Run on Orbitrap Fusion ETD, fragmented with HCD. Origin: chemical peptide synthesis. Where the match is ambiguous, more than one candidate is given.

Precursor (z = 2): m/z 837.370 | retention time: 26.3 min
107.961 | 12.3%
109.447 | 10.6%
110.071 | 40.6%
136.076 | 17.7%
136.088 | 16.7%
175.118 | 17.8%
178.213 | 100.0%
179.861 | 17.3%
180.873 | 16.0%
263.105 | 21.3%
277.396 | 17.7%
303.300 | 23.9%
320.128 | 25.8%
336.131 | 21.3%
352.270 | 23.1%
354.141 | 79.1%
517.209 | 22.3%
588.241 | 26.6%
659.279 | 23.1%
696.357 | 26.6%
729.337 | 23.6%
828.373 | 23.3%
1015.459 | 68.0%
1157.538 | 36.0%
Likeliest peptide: SEHYAAPQLHGYGPM[+15.9949]
Match confidence: very strong, 99%
Elemental formula: C74H104N20O23S | Monoisotopic mass: 1672.7304 Da | Intensity explained: 60% | Cleavages seen: 7 of 14 | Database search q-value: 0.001 | Precursor neutral mass: 1672.725 Da
Peak annotations: 263.105 y_2, 320.128 y_3, 1015.459 y_9, 1157.538 y_11, 729.337 y_13++, 354.141 b_3, 517.209 b_4, 588.241 b_5, 659.279 b_6, 336.131 b_3-H2O, 828.373 precursor-H2O++, 110.071 H immonium, 136.076 Y immonium